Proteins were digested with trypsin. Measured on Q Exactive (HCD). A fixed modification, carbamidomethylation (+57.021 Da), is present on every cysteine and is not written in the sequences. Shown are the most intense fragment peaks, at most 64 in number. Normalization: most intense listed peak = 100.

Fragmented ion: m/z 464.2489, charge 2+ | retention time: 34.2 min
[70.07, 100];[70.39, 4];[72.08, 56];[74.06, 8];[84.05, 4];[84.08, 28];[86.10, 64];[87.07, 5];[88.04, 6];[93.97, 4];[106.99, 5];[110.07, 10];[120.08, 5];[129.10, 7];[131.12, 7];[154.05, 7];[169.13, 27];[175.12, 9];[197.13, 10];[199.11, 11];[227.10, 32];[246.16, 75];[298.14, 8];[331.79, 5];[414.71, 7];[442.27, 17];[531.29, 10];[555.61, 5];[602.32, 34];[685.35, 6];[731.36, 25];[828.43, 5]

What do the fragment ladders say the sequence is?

Precursor: m/z 464.2489; charge: 2+; neutral mass: 926.483 Da.

y series (read from the C-terminus; start 19.018, water plus a proton):
y1 175.12: +156.10 = R
y2 246.16: +71.04 = A
y 531.29: +285.13 = a gap (could be E + R, or V + W, in either order)
y 602.32: +71.03 = A
y 731.36: +129.04 = E
y 828.43: +97.07 = P
What is left from the last y ion to MH+: 99.06 = V

Putting the steps together: VPEA[285.13 Da]AR. This is not a full sequence.

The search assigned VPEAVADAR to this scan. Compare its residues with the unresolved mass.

VAD weighs 285.132, for the gap of 285.13.
Its calculated mass is 926.482 Da, and the precursor gives 926.483.

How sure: very high, 99%
Fragment ions:
imm P: 70.07
y2: 246.16
imm V: 72.08
y6: 602.32
int. PE: 227.10
a2: 169.13
y7: 731.36
int. PE-CO: 199.11
y5: 531.29
b2: 197.13
y1: 175.12
int. PEA: 298.14
y8++: 414.71
imm D: 88.04
y8: 828.43
imm E-H2O: 84.05